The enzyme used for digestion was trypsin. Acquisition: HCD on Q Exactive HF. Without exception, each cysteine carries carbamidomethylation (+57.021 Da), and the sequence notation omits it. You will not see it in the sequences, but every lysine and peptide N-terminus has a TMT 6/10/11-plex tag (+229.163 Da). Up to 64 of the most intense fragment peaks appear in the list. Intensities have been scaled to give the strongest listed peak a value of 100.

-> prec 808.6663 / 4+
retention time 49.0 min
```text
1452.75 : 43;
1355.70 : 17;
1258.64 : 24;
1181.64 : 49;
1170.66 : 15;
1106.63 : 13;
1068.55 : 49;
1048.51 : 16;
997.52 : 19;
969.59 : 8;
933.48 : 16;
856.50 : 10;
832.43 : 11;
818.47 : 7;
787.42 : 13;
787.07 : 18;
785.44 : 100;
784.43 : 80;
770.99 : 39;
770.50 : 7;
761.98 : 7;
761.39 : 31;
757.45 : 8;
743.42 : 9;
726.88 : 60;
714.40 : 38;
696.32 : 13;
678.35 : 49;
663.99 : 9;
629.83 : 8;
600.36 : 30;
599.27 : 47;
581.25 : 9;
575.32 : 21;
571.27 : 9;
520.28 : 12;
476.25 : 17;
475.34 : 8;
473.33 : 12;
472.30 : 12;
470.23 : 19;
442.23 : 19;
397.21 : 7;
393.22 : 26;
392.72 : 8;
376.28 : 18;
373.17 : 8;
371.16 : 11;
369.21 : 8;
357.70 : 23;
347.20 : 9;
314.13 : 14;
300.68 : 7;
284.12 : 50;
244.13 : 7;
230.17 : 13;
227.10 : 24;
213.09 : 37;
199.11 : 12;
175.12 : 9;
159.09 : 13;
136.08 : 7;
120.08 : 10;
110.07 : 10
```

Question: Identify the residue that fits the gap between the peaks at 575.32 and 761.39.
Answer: Measured gap 186.07 versus residue mass 186.08: a match to tryptophan (W).

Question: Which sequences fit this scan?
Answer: ELQNAPDAIPESGVEPPPLDTAWVEATR
Estimated confidence: secure, 98%

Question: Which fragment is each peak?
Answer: 175.12 [y1], 347.20 [y3], 476.25 [y4], 575.32 [y5], 761.39 [y6], 832.43 [y7], 933.48 [y8], 1048.51 [y9], 1258.64 [y11], 629.83 [y11++], 1355.70 [y12], 678.35 [y12++], 1452.75 [y13], 726.88 [y13++], 472.30 [b2], 600.36 [b3], 714.40 [b4], 785.44 [b5], 997.52 [b7], 1068.55 [b8], 1181.64 [b9], 199.11 [internal PE-CO], 213.09 [internal PD], 227.10 [internal PE], 244.13 [internal SGV], 284.12 [internal APD], 314.13 [internal PES], 371.16 [internal PESG], 373.17 [internal ESGV], 470.23 [internal PESGV], 520.28 [internal PPPLD], 599.27 [internal PESGVE], 159.09 [W immonium], 230.17 [whole tag]

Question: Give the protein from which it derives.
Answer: COP9 signalosome complex subunit 1 (Gps1, P97834), residues 88 to 115.

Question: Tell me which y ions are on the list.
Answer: y1, y3, y4, y5, y6, y7, y8, y9, y11, y12 and y13.

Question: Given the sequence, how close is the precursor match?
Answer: Against the calculated m/z of 808.6647, the error is +1.9 ppm.

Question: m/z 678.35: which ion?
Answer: Identity of m/z 678.35: y12++ - the last 12 residues (PPLDTAWVEATR), charge 2+.